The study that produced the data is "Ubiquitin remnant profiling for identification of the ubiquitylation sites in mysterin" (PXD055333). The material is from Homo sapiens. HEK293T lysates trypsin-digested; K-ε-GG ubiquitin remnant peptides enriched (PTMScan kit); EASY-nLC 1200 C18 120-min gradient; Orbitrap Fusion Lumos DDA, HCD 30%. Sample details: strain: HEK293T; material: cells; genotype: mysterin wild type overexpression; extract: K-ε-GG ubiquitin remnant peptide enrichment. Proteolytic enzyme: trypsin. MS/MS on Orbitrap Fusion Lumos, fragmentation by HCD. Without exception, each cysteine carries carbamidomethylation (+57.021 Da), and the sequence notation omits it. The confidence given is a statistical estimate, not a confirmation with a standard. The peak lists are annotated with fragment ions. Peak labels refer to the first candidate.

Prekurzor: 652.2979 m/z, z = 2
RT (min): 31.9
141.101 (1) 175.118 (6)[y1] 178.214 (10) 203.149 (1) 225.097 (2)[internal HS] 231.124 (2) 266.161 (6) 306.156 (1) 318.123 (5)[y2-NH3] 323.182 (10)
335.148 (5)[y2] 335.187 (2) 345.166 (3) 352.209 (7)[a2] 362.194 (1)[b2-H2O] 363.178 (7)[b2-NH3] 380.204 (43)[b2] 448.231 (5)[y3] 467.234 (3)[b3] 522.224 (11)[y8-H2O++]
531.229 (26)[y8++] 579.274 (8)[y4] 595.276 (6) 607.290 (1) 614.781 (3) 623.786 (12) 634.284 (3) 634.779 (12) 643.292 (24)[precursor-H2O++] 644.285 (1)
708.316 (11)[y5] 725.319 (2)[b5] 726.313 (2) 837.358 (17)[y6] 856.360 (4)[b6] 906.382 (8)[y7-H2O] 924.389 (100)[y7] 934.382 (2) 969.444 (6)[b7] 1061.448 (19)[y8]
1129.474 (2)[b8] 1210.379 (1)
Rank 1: K(+114.04)HSEEMICR
Confidence in the match: 99%
Modifications: a diglycine remnant of ubiquitin on K1
Matched intensity: 80%
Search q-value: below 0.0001
From protein: E3 ubiquitin-protein ligase RNF213 (RNF213, Q63HN8)
Location: 2529-2537
Taxon: Homo sapiens
Order not shown by the fragments: none